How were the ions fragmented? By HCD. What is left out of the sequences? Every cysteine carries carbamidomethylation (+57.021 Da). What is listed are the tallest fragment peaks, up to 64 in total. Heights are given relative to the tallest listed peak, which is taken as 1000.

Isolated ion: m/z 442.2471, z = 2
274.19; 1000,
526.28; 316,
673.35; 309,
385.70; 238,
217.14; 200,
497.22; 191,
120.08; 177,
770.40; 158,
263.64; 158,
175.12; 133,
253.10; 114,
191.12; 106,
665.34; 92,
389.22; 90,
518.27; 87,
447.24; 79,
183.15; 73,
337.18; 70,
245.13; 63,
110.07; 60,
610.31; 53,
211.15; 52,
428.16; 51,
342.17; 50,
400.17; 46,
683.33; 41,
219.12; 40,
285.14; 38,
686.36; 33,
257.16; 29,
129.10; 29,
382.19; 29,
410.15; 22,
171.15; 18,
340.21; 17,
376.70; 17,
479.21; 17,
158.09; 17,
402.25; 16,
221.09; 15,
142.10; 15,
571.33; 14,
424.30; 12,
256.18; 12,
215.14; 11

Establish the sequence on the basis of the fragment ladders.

The precursor is at m/z 442.2471, its charge is 2+, and its neutral mass is 882.480 Da.

Stepping through the y ions from the C-terminus, beginning from water plus a proton (19.018):
y1 175.12: +156.10 = R
y2 274.19: +99.07 = V
y3 389.22: +115.03 = D
y4 526.28: +137.06 = H
y5 673.35: +147.07 = F
y6 770.40: +97.05 = P
End of the y ladder to MH+: 113.09 = L/I

With a proton (1.007) as the starting point, the b ladder from the N-terminus reads:
b2 211.15: +210.14 = possibly L/I + P (order not shown)
b 610.31: +399.16 = a gap, not read here
The last b ion falls 255.17 short of MH+ minus water, which corresponds to possibly R + V (order not shown)

IPFHDVR, calculated mass 882.471 Da, is the peptide that was matched. The ladders do not distinguish L from I.

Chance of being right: 99%
Interpreted peaks: 175.12 y1; 274.19 y2; 389.22 y3; 526.28 y4; 263.64 y4²⁺; 673.35 y5; 337.18 y5²⁺; 770.40 y6; 385.70 y6²⁺; 211.15 b2; 610.31 b5; 158.09 y1-NH3; 256.18 y2-H2O; 257.16 y2-NH3; 376.70 y6-H2O²⁺; 340.21 b3-H2O; 183.15 a2; 217.14 internal PF-CO; 245.13 internal PF; 253.10 internal HD; 285.14 internal FH; 382.19 internal PFH; 400.17 internal FHD; 497.22 internal PFHD; 110.07 imm. H; 120.08 imm. F